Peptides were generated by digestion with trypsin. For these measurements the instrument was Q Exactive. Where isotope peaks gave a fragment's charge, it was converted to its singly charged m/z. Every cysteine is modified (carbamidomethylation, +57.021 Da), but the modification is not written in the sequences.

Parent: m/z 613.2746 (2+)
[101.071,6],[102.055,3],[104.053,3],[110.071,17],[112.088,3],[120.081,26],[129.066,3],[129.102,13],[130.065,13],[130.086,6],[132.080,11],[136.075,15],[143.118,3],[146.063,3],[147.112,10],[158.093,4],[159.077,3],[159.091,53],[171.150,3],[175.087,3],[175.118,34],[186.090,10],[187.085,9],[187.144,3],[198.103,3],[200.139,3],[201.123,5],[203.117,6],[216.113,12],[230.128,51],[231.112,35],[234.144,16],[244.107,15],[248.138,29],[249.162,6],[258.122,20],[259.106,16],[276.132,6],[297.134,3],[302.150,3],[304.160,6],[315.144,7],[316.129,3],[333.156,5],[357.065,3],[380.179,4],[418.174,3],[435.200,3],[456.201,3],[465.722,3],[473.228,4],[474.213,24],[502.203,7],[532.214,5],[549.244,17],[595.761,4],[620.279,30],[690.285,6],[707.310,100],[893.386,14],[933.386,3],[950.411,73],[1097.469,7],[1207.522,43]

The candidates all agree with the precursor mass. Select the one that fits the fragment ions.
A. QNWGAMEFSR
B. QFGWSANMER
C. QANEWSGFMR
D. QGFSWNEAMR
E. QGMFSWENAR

Candidate B. Number of matched b and y ions: 3 for A, 11 for B, 3 for C, 7 for D and 4 for E.

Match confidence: very strong
Peaks accounted for: 101.071 is a(1); 102.055 is imm(E); 104.053 is imm(M); 112.088 is imm(R-NH3); 120.081 is imm(F); 158.093 is y(1)-NH3; 159.077 is internal SA; 159.091 is imm(W); 175.118 is y(1); 216.113 is internal GW-CO; 244.107 is internal GW; 248.138 is a(2); 258.122 is b(2)-H2O; 259.106 is b(2)-NH3; 276.132 is b(2); 304.160 is y(2); 315.144 is b(3)-H2O; 316.129 is b(3)-NH3; 333.156 is b(3); 418.174 is y(3)-NH3; 435.200 is y(3); 502.203 is b(4)-NH3; 532.214 is y(4)-NH3; 549.244 is y(4); 620.279 is y(5); 690.285 is y(6)-NH3; 707.310 is y(6); 893.386 is y(7); 933.386 is y(8)-NH3; 950.411 is y(8); 1097.469 is y(9)